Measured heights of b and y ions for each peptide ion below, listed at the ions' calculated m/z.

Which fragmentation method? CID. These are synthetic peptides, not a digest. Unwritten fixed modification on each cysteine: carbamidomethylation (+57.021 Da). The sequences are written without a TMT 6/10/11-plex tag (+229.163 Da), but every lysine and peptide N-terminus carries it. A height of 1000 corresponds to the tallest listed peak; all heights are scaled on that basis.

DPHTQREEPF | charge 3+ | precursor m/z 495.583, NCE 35
(263.139, 50) [y2]
(345.197, 1000) [b1]
(522.249, 20) [y8 2+]
(570.775, 830) [y9 2+]
(611.804, 60) [b8 2+]
(906.432, 50) [y7]

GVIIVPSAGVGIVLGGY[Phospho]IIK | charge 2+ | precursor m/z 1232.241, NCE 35
(376.276, 140) [y1]
(386.260, 180) [b2]
(489.360, 70) [y2]
(499.344, 360) [b3]
(602.444, 40) [y3]
(612.428, 650) [b4]
(671.391, 40) [y10 2+]
(711.497, 920) [b5]
(720.925, 10) [y11 2+]
(808.549, 40) [b6]
(828.470, 50) [y14 2+]
(845.474, 30) [y4]
(876.997, 50) [y15 2+]
(895.581, 50) [b7]
(902.495, 80) [y5]
(926.531, 130) [y16 2+]
(959.516, 360) [y6]
(966.619, 170) [b8]
(983.073, 60) [y17 2+]
(1023.640, 100) [b9]
(1039.615, 190) [y18 2+]
(1072.600, 320) [y7]
(1089.149, 160) [y19 2+]
(1122.708, 290) [b10]
(1171.669, 310) [y8]
(1179.730, 300) [b11]
(1284.753, 100) [y9]
(1292.814, 180) [b12]
(1341.774, 300) [y10]
(1391.882, 150) [b13]
(1440.843, 80) [y11]
(1497.864, 210) [y12]
(1504.966, 160) [b14]
(1561.988, 70) [b15]
(1568.901, 100) [y13]
(1619.009, 20) [b16]
(1655.933, 220) [y14]
(1752.986, 1000) [y15]
(1852.055, 120) [y16]
(1862.039, 40) [b17]
(1965.139, 80) [y17]
(1975.123, 30) [b18]

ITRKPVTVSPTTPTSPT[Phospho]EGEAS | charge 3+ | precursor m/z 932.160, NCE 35
(300.705, 11) [b3 2+]
(343.254, 11) [b1]
(479.334, 22) [b4 2+]
(577.395, 34) [b6 2+]
(600.403, 22) [b3]
(627.919, 34) [b7 2+]
(673.208, 56) [y6]
(677.453, 11) [b8 2+]
(769.495, 45) [b10 2+]
(770.260, 202) [y7]
(820.019, 270) [b11 2+]
(857.292, 135) [y8]
(870.543, 67) [b12 2+]
(957.661, 135) [b4]
(958.340, 56) [y9]
(969.593, 371) [b14 2+]
(1013.109, 1000) [b15 2+]
(1055.393, 169) [y10]
(1061.635, 45) [b16 2+]
(1152.142, 45) [b17 2+]
(1153.782, 11) [b6]
(1156.441, 45) [y11]
(1216.664, 56) [b18 2+]
(1245.174, 34) [b19 2+]
(1257.488, 11) [y12]
(1309.696, 34) [b20 2+]
(1353.898, 11) [b8]
(1354.541, 34) [y13]
(1441.573, 22) [y14]

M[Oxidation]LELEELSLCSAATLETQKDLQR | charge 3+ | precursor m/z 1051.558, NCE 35
(416.262, 1000) [y3]
(1016.605, 1000) [y6]
(1025.544, 1000) [y16 2+]
(1082.086, 1000) [y17 2+]
(1146.607, 500) [y18 2+]
(1267.670, 1000) [y20 2+]
(1369.206, 1000) [b20 2+]
(1388.734, 500) [y22 2+]
(1489.777, 500) [b22 2+]

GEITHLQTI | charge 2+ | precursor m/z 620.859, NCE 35
(361.208, 50) [y3]
(384.216, 230) [b5 2+]
(416.234, 30) [b2]
(440.758, 220) [b6 2+]
(474.292, 20) [y4]
(504.787, 1000) [b7 2+]
(529.318, 60) [b3]
(555.311, 760) [b8 2+]
(630.366, 90) [b4]
(712.399, 20) [y6]
(767.425, 270) [b5]
(825.483, 10) [y7]
(880.509, 340) [b6]
(1008.568, 10) [b7]

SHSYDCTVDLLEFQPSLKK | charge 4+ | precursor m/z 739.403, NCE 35
(367.270, 20) [y2 2+]
(376.276, 50) [y1]
(410.195, 30) [b5 2+]
(423.812, 10) [y3 2+]
(454.261, 20) [b2]
(467.328, 20) [y4 2+]
(490.211, 30) [b6 2+]
(515.855, 800) [y5 2+]
(516.657, 480) [y9 3+]
(541.293, 60) [b3]
(579.884, 280) [y6 2+]
(590.269, 100) [b8 2+]
(647.782, 620) [b9 2+]
(653.418, 670) [y7 2+]
(659.399, 10) [y13 3+]
(704.357, 430) [b4]
(712.743, 70) [y14 3+]
(717.940, 1000) [y8 2+]
(733.534, 50) [y2]
(760.866, 270) [b11 2+]
(774.482, 490) [y9 2+]
(805.440, 10) [y16 3+]
(819.383, 20) [b5]
(825.388, 620) [b12 2+]
(831.024, 130) [y10 2+]
(834.450, 10) [y17 3+]
(860.445, 50) [b18 3+]
(880.137, 40) [y18 3+]
(888.537, 190) [y11 2+]
(898.922, 80) [b13 2+]
(933.650, 60) [y4]
(938.071, 90) [y12 2+]
(962.951, 480) [b14 2+]
(988.595, 30) [y13 2+]
(1030.703, 60) [y5]
(1068.611, 10) [y14 2+]
(1080.462, 10) [b7]
(1126.124, 20) [y15 2+]
(1179.530, 20) [b8]
(1407.641, 10) [b10]
(1520.725, 10) [b11]

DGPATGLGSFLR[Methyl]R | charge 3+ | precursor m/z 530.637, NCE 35
(175.119, 190) [y1]
(229.664, 80) [y3 2+]
(303.198, 50) [y4 2+]
(345.197, 290) [b1]
(346.714, 90) [y5 2+]
(375.224, 120) [y6 2+]
(402.219, 260) [b2]
(431.767, 70) [y7 2+]
(458.320, 70) [y3]
(460.277, 100) [y8 2+]
(499.271, 30) [b3]
(510.801, 140) [y9 2+]
(546.320, 30) [y10 2+]
(570.308, 330) [b4]
(594.846, 90) [y11 2+]
(605.388, 70) [y4]
(623.357, 1000) [y12 2+]
(671.356, 200) [b5]
(692.420, 50) [y5]
(708.396, 610) [b12 2+]
(728.378, 770) [b6]
(749.442, 120) [y6]
(841.462, 110) [b7]
(862.526, 10) [y7]
(898.483, 60) [b8]
(919.547, 20) [y8]
(985.515, 50) [b9]
(1132.584, 50) [b10]
(1245.668, 30) [b11]